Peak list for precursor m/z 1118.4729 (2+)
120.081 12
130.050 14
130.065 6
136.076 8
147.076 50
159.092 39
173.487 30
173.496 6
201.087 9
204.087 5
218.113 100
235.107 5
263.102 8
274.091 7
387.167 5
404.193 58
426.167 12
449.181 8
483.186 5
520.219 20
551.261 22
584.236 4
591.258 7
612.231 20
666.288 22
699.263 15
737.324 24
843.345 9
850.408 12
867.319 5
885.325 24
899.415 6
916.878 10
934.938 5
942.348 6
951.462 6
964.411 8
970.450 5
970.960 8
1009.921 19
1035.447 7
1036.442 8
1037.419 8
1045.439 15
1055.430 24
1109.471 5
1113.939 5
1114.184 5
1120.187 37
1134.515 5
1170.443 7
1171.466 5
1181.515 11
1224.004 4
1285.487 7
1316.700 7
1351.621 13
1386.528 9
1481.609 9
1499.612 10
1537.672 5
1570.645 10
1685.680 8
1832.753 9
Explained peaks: 147.08 (y1+ +Q); 218.11 (y2+ +A); 404.19 (y3+ +W); 551.26 (y4+ +F); 666.29 (y5+ +D); 737.32 (y6+ +A); 850.41 (y7+ +L); 951.46 (y8+ +T); 1181.52 (y10+ +DD); 1351.62 (y12+ +GL); 1537.67 (y14+ +GE); 263.10 (b2+ +DF); 426.17 (b3+ +Y); 483.19 (b4+ +G); 612.23 (b5+ +E); 699.26 (b6+ +S); 885.33 (b8+ +GE); 942.35 (b9+ +G); 1055.43 (b10+ +L); 1170.44 (b11+ +D); 1285.49 (b12+ +D); 1386.53 (b13+ +T); 1499.61 (b14+ +L); 1570.65 (b15+ +A); 1685.68 (b16+ +D); 1832.75 (b17+ +F); 130.05 (y1-NH3+); 201.09 (y2-NH3+); 387.17 (y3-NH3+); 867.32 (b8-H2O+); 1037.42 (b10-H2O+); 1481.61 (b14-H2O+); 235.11 (a2+); 584.24 (a5+); 1109.47 (parent-H2O++); 449.18 (int DFW); 520.22 (int ADFW); 120.08 (immonium F); 136.08 (immonium Y); 159.09 (immonium W)
Proposed peptide: DFYGESGEGLDDTLADFWAQ, probability 99%
PTMs: none; Calculated mass: 2234.9280 Da; Precursor error: +1.4 ppm; Matched intensity: 74%; Bond coverage: 17 of 19; Source protein: Glypican-2 (GPC2, Q8N158); Protein positions: 150-169; Protein's organism: Homo sapiens; Measured neutral mass: 2234.931 Da; Residues whose order the peaks leave open: D1-F2, G7-E8

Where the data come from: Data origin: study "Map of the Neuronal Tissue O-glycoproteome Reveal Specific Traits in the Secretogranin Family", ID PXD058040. The specimen is from Homo sapiens. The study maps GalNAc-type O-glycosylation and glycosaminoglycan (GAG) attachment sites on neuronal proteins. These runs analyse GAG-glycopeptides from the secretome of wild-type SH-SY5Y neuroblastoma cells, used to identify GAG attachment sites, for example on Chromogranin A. Recorded for this sample: strain: SH-SY5Y; material: conditioned culture medium (secretome); genotype: wild type; medium: serum-free RPMI. Digest: trypsin. Tandem mass spectra were obtained on Orbitrap Fusion by means of HCD fragmentation.